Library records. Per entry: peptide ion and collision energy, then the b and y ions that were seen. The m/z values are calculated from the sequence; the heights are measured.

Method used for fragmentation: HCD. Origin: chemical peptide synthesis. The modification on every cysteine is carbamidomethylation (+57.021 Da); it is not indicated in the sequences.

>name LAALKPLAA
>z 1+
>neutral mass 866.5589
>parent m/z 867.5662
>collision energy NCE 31
185.128|20% b2
256.166|100% b3
369.250|26% b4
371.229|17% y4
499.324|16% y5
594.397|9% b6
707.481|6% b7
778.519|8% b8

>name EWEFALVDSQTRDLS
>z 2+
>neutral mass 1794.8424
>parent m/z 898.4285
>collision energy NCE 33
316.129|42% b2
445.172|35% b3
490.262|10% y4
591.310|16% y5
592.240|6% b4
663.277|15% b5
719.368|12% y6
776.361|7% b6
806.400|80% y7
921.427|96% y8
1020.496|100% y9
1133.580|97% y10
1204.617|62% y11
1351.685|40% y12
1462.696|4% b12
1480.728|19% y13

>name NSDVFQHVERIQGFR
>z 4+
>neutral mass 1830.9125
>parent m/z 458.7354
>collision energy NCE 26
175.119|2% y1
202.082|9% b2
317.109|2% b3
379.209|2% y3
381.212|13% y9 3+
388.730|3% y6 2+
423.899|9% y10 3+
453.251|17% y7 2+
472.921|100% y11 3+
502.785|25% y8 2+
505.944|59% y12 3+
507.267|2% y4
544.286|61% y13 3+
571.315|43% y9 2+
573.297|66% y14 3+
620.352|1% y5
635.344|23% y10 2+
708.878|27% y11 2+
758.413|4% y12 2+

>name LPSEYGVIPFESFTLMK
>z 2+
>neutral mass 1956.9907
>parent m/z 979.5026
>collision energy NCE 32
147.113|9% y1
211.144|17% b2
278.153|12% y2
298.176|10% b3
391.237|6% y3
427.219|15% b4
492.285|13% y4
590.282|12% b5
639.353|5% y5
647.304|7% b6
726.385|12% y6
746.372|33% b7
855.428|6% y7
859.456|17% b8
1002.496|4% y8
1099.549|100% y9
1212.633|29% y10
1311.702|8% y11
1368.723|20% y12
1531.786|13% y13
1747.861|7% y15

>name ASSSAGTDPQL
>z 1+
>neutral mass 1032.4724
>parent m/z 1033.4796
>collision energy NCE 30
159.076|3% b2
260.160|9% y2
333.140|2% b4
357.213|100% y3
404.178|7% b5
461.199|2% b6
472.240|14% y4
562.247|2% b7
630.309|4% y6
677.274|13% b8
701.346|3% y7
788.378|2% y8
902.385|4% b10

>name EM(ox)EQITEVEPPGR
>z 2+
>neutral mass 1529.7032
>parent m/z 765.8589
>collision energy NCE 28
175.119|1% y1
232.140|1% y2
277.085|9% b2
329.193|7% y3
406.128|4% b3
426.246|100% y4
534.186|8% b4
555.289|26% y5
647.271|8% b5
654.357|18% y6
748.318|3% b6
783.400|19% y7
877.361|3% b7
884.447|64% y8
976.429|5% b8
997.531|22% y9
1105.472|5% b9
1125.590|8% y10
1254.632|11% y11

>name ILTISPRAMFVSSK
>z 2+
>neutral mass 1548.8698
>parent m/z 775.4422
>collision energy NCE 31
147.113|72% y1
227.175|100% b2
234.145|87% y2
321.177|99% y3
328.223|57% b3
420.245|19% y4
555.292|16% y10 2+
565.823|7% b10 2+
567.314|10% y5
611.834|17% y11 2+
662.358|85% y12 2+
718.900|65% y13 2+
983.571|19% b9
1022.545|52% y9
1109.577|69% y10
1130.639|39% b10
1222.661|40% y11
1229.708|46% b11
1316.740|37% b12
1323.709|98% y12
1403.771|22% b13
1436.793|16% y13

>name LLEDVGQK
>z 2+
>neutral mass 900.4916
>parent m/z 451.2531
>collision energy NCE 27
147.113|3% y1
227.175|37% b2
275.171|3% y2
332.193|14% y3
356.218|2% b3
394.711|6% y7 2+
431.261|22% y4
471.245|2% b4
546.288|17% y5
675.331|100% y6
788.415|31% y7